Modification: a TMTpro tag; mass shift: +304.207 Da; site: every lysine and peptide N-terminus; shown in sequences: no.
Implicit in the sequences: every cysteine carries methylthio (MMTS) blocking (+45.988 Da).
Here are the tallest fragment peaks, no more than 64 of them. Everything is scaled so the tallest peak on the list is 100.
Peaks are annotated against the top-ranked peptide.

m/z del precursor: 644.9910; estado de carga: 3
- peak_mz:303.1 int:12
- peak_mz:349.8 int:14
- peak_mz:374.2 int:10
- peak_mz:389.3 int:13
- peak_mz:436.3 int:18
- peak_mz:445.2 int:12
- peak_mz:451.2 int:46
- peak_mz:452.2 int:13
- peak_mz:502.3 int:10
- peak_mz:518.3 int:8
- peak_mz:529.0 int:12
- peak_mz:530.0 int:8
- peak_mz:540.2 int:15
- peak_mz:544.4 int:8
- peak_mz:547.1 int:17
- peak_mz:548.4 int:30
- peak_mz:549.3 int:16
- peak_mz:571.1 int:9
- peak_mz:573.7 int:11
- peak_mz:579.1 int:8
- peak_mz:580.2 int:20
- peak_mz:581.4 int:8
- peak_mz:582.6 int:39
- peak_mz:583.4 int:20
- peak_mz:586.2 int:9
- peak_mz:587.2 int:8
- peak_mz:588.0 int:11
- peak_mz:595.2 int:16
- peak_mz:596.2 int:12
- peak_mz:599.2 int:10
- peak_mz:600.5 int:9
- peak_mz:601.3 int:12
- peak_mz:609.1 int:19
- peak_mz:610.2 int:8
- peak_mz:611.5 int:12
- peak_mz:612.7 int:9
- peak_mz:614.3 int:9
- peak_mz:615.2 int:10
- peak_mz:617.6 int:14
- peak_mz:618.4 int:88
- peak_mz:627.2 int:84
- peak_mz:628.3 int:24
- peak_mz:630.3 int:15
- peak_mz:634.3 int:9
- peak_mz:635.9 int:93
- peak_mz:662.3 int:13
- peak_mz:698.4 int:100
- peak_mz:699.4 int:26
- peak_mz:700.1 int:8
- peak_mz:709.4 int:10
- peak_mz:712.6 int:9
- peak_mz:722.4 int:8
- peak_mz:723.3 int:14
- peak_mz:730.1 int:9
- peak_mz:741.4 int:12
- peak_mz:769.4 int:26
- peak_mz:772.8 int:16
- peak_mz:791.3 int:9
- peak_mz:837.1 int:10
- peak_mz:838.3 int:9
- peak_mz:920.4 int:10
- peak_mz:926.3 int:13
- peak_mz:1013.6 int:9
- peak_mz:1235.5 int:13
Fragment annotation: y3 +DVR = 389.3; y4 +L = 502.3; y5 +V = 601.3; y6 +P = 698.4; y6^2 = 349.8; y7 +A = 769.4; y9 +DE = 1013.6; y11^2 +EE = 635.9; b1 +M = 436.3; b3 +PE = 662.3; b4 +E = 791.3; b5 +E = 920.4; b7^2 +DE = 582.6; b8 +A = 1235.5; b8^2 = 618.4; b11^2 +PVL = 772.8; b7-H2O^2 = 573.7; a3 = 634.3; y6 isotope = 699.4
Assignment: MPEEEDEAPVLDVR, confident, 99%
Molecular formula: C76[13C]7H134N18[15N]2O30S
Calculated mass: 1931.9471 Da
Mass error: +2.1 ppm
Explained intensity: 45%
Organism: Homo sapiens
Residues the ladder does not order: P2-E3, D6-E7, D12-R14

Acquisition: The sample under study is from Homo sapiens. Conditions of this sample: strain: neuroblastoma cell line expressing inducible ALK-BirA*; material: cells; extract: streptavidin pull-down of biotinylated proteins. Enzyme used for proteolysis: trypsin. Precursors were fragmented using CID; instrument: Orbitrap Fusion Lumos. Fragment tolerance: 0.5 m/z.